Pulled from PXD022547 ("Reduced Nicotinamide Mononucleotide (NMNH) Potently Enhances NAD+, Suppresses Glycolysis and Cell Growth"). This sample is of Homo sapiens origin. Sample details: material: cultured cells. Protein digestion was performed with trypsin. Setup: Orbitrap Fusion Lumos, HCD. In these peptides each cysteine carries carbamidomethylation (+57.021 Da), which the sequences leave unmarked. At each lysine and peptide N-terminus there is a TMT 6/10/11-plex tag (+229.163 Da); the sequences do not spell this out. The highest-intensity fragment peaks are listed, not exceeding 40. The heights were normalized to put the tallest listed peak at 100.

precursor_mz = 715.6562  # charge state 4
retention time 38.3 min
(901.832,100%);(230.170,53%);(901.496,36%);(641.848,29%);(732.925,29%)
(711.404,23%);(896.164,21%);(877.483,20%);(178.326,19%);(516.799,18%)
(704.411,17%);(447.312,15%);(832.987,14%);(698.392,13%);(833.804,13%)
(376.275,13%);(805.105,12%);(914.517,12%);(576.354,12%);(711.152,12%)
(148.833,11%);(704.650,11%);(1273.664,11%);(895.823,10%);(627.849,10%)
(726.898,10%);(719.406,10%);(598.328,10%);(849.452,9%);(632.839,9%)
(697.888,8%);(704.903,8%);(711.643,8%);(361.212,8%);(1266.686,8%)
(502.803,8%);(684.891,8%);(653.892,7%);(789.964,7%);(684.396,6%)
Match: MGQKEYSIGTGSTKQEAK (0.99)
Mods: only the fixed ones
Elemental formula: C113[13C]16H215N27[15N]4O38S
Monoisotopic mass: 2858.5983 Da
Mass error: -0.9 ppm
Share of listed intensity explained: 53%
Cleavages seen: 12 of 17
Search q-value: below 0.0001
From protein: Interferon-induced, double-stranded RNA-activated protein kinase (EIF2AK2, P19525)
Ion assignments: 376.275 -> y1 +K, 447.312 -> y2 +A, 576.354 -> y3 +E, 704.411 -> y4 +Q, 653.892 -> y8++, 732.925 -> y10++ +GT, 832.987 -> y12++ +SI, 914.517 -> y13++ +Y, 833.804 -> y17+++, 361.212 -> b1 +M, 516.799 -> b5++, 598.328 -> b6++ +Y, 641.848 -> b7++ +S, 698.392 -> b8++ +I, 726.898 -> b9++ +G, 849.452 -> b12++ +TGS, 719.406 -> b14+++ +TK, 805.105 -> b16+++ +QE, 632.839 -> b7-H2O++, 711.152 -> parent-H2O++++, 711.404 -> parent-NH3++++, 230.170 -> intact tag